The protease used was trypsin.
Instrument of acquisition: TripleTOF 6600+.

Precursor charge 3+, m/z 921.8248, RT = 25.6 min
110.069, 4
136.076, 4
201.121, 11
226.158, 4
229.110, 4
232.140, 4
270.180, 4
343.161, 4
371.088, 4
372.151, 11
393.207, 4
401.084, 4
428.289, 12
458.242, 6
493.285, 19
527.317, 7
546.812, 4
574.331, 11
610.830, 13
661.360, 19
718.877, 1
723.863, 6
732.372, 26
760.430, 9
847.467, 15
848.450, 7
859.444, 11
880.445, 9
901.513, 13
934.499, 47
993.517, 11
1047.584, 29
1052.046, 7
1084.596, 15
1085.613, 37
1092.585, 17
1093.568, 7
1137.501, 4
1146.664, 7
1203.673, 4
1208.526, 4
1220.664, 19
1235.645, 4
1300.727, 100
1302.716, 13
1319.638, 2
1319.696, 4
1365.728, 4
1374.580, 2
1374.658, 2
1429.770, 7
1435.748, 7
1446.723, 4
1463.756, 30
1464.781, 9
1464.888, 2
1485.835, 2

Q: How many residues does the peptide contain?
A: Residue count: 26.

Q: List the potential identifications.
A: KQHVLNC[Carbamidomethyl]LVQNEPGVLSSVSGTLAGR (confidence 0.99)

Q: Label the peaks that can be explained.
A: 232.140 -> y_2 | 574.331 -> y_6 | 661.360 -> y_7 | 760.430 -> y_8 | 847.467 -> y_9 | 934.499 -> y_10 | 1047.584 -> y_11 | 1146.664 -> y_12 | 1203.673 -> y_13 | 1300.727 -> y_14 | 1429.770 -> y_15 | 493.285 -> b_4 | 880.445 -> b_7 | 993.517 -> b_8 | 1092.585 -> b_9 | 546.812 -> b_9(2+) | 1220.664 -> b_10 | 610.830 -> b_10(2+) | 1463.756 -> b_12 | 732.372 -> b_12(2+) | 1052.046 -> b_19(2+) | 1446.723 -> b_12-NH3 | 723.863 -> b_12-NH3(2+) | 1435.748 -> a_12 | 270.180 -> int(GVL) | 372.151 -> int(QNE) | 110.069 -> Imm-H

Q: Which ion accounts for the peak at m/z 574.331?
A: m/z: 574.331 | Ion: y_6 | Description: the last 6 residues (GTLAGR), charge 1+